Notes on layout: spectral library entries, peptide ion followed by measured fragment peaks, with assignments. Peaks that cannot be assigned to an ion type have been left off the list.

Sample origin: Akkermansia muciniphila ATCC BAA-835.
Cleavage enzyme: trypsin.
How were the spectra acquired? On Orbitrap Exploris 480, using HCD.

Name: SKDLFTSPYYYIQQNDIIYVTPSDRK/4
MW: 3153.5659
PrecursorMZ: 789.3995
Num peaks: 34
101.071 85 imm. Q
120.081 189 imm. F
129.102 264 y1-H2O
136.076 999 imm. Y
201.122 68 int VT
242.149 68 int IQ
303.212 130 y2
327.133 73 int YY
471.218 70 int QNDI
591.307 85 b5
602.326 577 y5
674.325 91 b11-H2O++
692.357 91 b6
703.373 661 y6
710.872 81 y12++
761.384 163 b7-H2O
765.896 93 y13-H2O++
766.390 146 y13-NH3++
774.902 193 y13++
779.392 164 b7
802.441 326 y7
829.931 220 y14-H2O++
830.427 441 y14-NH3++
838.935 298 y14++
895.476 284 y15++
965.505 647 y8
977.007 236 y16++
1039.507 252 b9
1058.541 142 y17++
1078.589 313 y9
1191.660 90 y10
1202.580 229 b10
1365.637 148 b11
1420.731 64 y12
Match probability: 0.99

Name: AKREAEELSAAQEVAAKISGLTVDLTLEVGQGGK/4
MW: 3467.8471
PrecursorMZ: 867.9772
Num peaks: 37
129.102 697 y1-H2O
187.108 261 y2-NH3
187.144 156 int LT-CO
201.123 214 int LS
215.138 214 int LT
261.155 281 y3
446.236 653 y5
543.287 240 b10++
545.305 613 y6
578.801 267 b11++
642.831 348 b12++
674.347 952 y7
707.352 652 b13++
756.890 456 b14++
787.432 892 y8
792.410 213 b15++
792.910 254 b15++ 13C
823.447 320 b24+++
827.916 166 b16++
863.715 159 parent-NH3++++
888.480 999 y9
927.481 165 b8
948.502 186 b18++
992.038 150 b19++
1001.555 270 y10
1020.534 217 b20++
1077.094 238 b21++
1077.591 413 b21++ 13C
1085.550 190 b10
1116.588 586 y11
1118.604 360 b22-H2O++
1127.605 332 b22++
1156.608 253 b11
1215.643 173 y12
1234.664 340 b24++
1235.156 777 b24++ 13C
1333.208 166 b26-NH3++
Match probability: 0.90

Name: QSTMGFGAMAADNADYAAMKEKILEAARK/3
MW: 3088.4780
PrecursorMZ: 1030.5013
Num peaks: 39
101.071 69 a1
104.053 69 imm. M
129.102 90 y1-H2O
136.076 57 imm. Y
216.098 228 b2
299.134 158 b3-H2O
317.146 190 b3
430.173 86 b4-H2O
431.161 125 b4-NH3
445.288 115 y4
487.192 60 b5-H2O
488.182 288 b5-NH3
634.263 87 b6-H2O
635.255 97 b6-NH3
687.414 119 y6
692.271 154 b7-NH3
763.309 143 b8-NH3
800.496 98 y7
811.460 104 y14++
811.958 130 y14++ 13C
928.596 89 y8
961.515 151 y17++
962.015 234 y17++ 13C
1024.834 999 parent-NH3+++
1054.555 266 y19++
1057.635 119 y9
1090.074 380 y20++
1147.069 64 y21-NH3++
1155.587 349 y21++
1156.086 839 y21++ 13C
1185.734 87 y10
1191.109 122 y22++
1211.097 82 y23-NH3++
1219.613 459 y23++
1293.155 91 y24++
1313.169 67 y25-NH3++
1316.758 66 y11
1321.669 182 y25++
1387.187 58 y26++
Match probability: 0.99

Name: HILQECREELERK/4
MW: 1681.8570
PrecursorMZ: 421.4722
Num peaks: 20
101.071 158 imm. Q
102.055 263 imm. E
110.071 705 imm. H
129.102 382 y1-H2O
147.113 178 y1
223.155 535 a2
251.150 597 b2
346.224 179 b3-H2O
354.850 144 y8+++
364.234 187 b3
417.215 532 parent-NH3++++
417.465 427 parent-NH3++++ 13C
432.258 287 y3
531.770 330 y8++
569.768 295 b9++
587.288 199 y9-H2O++
587.774 264 y9-NH3++
596.287 999 y9++
651.808 410 y10-NH3++
660.316 250 y10++
Match probability: 0.99